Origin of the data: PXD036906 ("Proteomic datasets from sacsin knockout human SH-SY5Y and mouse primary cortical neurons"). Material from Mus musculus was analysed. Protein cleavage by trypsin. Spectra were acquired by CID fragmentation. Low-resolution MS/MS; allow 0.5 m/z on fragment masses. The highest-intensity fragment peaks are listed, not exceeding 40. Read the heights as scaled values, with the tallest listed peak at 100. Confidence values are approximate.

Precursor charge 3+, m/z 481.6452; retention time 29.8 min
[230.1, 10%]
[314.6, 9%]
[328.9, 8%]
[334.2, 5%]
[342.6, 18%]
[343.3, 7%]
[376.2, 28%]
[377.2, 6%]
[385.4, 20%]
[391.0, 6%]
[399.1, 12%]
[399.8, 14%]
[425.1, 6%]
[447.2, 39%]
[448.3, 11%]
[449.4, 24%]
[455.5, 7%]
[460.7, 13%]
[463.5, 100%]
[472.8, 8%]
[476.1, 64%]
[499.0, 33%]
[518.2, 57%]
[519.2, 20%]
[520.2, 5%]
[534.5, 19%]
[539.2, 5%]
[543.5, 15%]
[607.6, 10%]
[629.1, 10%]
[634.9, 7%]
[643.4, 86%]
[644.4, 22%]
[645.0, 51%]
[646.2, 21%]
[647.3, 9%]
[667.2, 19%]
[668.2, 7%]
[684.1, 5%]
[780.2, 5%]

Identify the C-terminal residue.
The residue is lysine (K).

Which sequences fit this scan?
- [+229.1629]-RGLQIQAAK[+229.1629]: high

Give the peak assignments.
y1 +K[+229.1629] at 376.2, y2 +A at 447.2, y3 +A at 518.2, b4++ at 342.6, b5++ +I at 399.1, b6++ +Q at 463.5, b7++ +A at 499.0, b8++ +A at 534.5, b2-H2O at 425.1, b3-NH3 at 539.2, y1 13C at 377.2, y2 13C at 448.3, y3 13C at 519.2

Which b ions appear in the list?
b4, b5, b6, b7 and b8.

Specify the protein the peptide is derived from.
Actin-related protein 10 (Actr10, Q9QZB7), residues 222 to 230.